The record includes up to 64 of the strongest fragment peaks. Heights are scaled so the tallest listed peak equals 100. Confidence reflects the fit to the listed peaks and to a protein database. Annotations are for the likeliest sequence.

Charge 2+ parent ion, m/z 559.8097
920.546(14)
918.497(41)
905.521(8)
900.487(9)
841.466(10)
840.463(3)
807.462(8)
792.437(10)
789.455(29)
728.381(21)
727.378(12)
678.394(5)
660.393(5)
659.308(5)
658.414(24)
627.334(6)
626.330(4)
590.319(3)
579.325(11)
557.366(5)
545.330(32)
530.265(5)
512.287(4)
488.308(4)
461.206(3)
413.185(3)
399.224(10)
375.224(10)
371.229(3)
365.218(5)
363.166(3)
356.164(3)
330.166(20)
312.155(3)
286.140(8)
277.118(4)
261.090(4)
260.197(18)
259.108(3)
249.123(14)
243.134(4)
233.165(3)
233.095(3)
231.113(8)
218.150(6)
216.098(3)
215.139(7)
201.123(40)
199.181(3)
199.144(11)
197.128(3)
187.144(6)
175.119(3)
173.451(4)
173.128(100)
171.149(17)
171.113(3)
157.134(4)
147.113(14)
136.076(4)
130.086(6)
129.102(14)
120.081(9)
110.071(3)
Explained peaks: y1 = 147.113; y2 = 260.197; y3 = 375.224; y4 = 488.308; y5 = 545.330; y6 = 658.414; y7 = 789.455; y8 = 918.497; b2 = 201.123; b3 = 330.166; b4 = 461.206; y1-H2O = 129.102; y1-NH3 = 130.086; y8-H2O = 900.487; b3-H2O = 312.155; a2 = 173.128; internal LG = 171.113; internal EM-CO = 233.095; internal LE = 243.134; internal EM = 261.090; internal GLD = 286.140; internal LGLD = 399.224
Leading candidate: SLEMLGLDIK
P(correct): 0.99
Mods: none | Formula: C49H87N11O16S | Calculated mass: 1117.6053 Da | Error: -0.4 ppm | Matched intensity: 59% | Cleavages seen: 8 of 9 | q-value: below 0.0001 | Measured neutral mass: 1117.605 Da
Likely co-fragmented peptide: LTLNVSIFGR, charge 2, m/z 560.33; its peaks: y1 = 175.119; b2 = 215.139; y5 = 579.325; y6 = 678.394; y7 = 792.437; y8 = 905.521

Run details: Organisms in this study: Sulfurospirillum multivorans and Sulfurospirillum cavolei NBRC 109482. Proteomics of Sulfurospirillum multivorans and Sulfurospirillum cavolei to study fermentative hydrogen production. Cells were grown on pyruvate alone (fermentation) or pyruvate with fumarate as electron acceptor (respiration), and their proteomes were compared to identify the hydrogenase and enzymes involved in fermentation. Cells lysed by bead mill; crude extract run briefly into SDS gel, band excised, reduced, alkylated, trypsin digested, ZipTip desalted; nano-LC C18 90 min gradient, Orbitrap Fusion DDA with HCD. Experimental condition: material: cells; extract: crude extract, short SDS gel cleanup. The peptides come from proteins digested with trypsin. The mass spectrometer used was Orbitrap Fusion, with HCD as the fragmentation method.